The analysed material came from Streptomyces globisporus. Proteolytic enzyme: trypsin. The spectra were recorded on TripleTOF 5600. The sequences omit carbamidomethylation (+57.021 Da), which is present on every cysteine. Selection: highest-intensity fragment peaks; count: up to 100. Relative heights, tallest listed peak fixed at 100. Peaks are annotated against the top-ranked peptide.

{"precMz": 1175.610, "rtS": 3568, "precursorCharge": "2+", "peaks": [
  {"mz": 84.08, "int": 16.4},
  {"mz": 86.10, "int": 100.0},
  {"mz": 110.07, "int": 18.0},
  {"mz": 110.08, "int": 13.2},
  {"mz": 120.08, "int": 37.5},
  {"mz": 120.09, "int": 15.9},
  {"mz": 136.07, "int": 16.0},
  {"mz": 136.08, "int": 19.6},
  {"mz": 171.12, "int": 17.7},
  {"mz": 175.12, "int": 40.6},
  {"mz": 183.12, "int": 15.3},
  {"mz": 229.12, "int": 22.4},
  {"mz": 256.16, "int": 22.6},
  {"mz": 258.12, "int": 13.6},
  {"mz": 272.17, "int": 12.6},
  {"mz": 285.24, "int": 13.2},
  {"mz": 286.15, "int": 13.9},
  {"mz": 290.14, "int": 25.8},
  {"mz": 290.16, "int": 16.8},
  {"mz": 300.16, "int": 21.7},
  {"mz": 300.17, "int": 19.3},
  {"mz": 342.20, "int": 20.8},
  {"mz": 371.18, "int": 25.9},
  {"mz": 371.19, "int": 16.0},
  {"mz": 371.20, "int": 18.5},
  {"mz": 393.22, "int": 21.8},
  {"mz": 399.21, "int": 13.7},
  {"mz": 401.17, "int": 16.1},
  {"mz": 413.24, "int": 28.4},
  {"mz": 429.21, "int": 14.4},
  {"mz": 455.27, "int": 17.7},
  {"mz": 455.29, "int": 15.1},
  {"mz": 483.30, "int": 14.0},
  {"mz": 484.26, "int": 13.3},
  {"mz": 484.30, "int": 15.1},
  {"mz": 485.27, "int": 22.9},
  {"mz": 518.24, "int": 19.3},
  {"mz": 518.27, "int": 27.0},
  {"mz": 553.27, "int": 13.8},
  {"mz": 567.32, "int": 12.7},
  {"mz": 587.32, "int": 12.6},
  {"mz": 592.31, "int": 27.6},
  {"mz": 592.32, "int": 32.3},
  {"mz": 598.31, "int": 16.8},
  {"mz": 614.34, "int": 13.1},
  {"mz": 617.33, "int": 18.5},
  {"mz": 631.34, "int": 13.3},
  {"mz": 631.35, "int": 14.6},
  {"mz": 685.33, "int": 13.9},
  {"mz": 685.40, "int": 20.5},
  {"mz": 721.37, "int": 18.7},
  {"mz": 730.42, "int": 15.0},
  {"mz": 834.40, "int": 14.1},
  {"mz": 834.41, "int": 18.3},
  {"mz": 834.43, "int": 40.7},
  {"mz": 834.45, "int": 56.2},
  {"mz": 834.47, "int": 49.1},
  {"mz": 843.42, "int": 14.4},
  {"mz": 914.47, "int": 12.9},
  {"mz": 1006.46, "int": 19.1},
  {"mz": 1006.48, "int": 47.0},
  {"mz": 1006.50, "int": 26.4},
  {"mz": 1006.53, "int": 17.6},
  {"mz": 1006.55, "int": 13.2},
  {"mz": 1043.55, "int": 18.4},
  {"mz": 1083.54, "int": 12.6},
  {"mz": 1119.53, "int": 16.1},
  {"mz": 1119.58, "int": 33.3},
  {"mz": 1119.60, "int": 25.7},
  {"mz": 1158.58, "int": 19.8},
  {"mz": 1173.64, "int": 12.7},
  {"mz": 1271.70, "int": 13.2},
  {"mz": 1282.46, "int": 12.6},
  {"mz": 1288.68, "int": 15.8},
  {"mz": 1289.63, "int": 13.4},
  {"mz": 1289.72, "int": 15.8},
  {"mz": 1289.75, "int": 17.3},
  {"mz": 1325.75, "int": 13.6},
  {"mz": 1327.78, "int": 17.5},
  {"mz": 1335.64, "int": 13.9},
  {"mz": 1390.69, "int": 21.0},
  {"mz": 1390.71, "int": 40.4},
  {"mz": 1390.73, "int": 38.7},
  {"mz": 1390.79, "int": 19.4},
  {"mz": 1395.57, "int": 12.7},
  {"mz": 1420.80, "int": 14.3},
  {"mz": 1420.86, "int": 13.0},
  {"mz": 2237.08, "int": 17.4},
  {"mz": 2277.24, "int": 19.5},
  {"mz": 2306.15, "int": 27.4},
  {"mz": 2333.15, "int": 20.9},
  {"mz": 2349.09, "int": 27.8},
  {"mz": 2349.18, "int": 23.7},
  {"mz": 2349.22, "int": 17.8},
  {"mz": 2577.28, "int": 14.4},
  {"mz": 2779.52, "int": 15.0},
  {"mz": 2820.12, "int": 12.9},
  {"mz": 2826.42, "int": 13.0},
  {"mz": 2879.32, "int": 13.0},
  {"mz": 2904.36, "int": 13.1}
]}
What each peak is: imm. L/I = 86.10, y7 = 834.45, y13 = 1390.73, imm. F = 120.08, y10 = 1119.58, y5 = 592.32, b4 = 413.24, y9 = 1006.50, internal LAA = 256.16, y3 = 393.22, internal DLA = 300.16, b3 = 342.20, y11-H2O = 1158.58, y6 = 721.37, b10-H2O = 1043.55, internal IEQ = 371.19, b7 = 730.42, b6 = 631.34
Likeliest peptide: LDLAAFVTETIGLGDIEQAFAR
Assignment confidence: 99%
Alternatives: none found
PTMs: none
Chemical formula: C106H168N26O34
Calculated mass: 2349.2216 Da
Explained intensity: 26%
Bond coverage: 11 of 21
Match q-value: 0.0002
From protein: Formaldehyde dehydrogenase MscR, NAD/mycothiol-dependent (SGL43_04562, A0ABN8V590)
Position in protein: 327-348
Observed mass: 2349.205 Da
Stretches of unproven order: L1-L3, A5-F6, T8-E9, T10-G12, G14-D15, Q18-A19, F20-R22